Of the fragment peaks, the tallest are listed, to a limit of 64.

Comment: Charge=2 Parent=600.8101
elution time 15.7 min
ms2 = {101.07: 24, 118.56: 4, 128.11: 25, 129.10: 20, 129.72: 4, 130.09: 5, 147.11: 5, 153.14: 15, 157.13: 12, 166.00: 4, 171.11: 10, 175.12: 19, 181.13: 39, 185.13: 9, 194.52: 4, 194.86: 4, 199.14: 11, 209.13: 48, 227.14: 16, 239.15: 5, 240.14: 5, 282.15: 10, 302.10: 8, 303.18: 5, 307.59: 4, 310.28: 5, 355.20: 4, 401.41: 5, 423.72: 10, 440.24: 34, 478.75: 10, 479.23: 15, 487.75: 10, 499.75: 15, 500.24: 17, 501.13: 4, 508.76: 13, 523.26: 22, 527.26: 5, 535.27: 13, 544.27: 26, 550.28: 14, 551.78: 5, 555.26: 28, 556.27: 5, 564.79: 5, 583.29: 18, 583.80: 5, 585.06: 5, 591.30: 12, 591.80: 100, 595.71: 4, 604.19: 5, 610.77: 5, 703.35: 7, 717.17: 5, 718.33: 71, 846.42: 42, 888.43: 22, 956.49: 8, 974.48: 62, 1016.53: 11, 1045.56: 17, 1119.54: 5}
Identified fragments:
y1 +R	175.12
y2 +Q	303.18
y3 +H	440.24
y4 +D	555.26
y5 +Y	718.33
y6 +K	846.42
y6²⁺	423.72
y7 +Q	974.48
y7²⁺	487.75
y8²⁺ +A	523.26
b2 +(+42.01)-LA	227.14
b3 +Q	355.20
y7-H2O²⁺	478.75
y7-NH3²⁺	479.23
b2-H2O	209.13
a1	128.11
a2	199.14
precursor-H2O²⁺	591.80
imm Q	101.07
Candidate: (+42.01)-LAQKYDHQR
Match confidence: 0.99
Chemical formula: C52H81N17O16
Calculated mass: 1199.6047 Da
Precursor mass error: +0.8 ppm
Cleavages seen: 8 of 8
Organism: Homo sapiens
Residues whose order the peaks leave open: none

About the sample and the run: The specimen is from Homo sapiens. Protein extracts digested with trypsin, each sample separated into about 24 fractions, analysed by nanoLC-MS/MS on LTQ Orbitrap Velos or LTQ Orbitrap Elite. Digestion of the proteins employed trypsin. The technique used to fragment the peptides was HCD.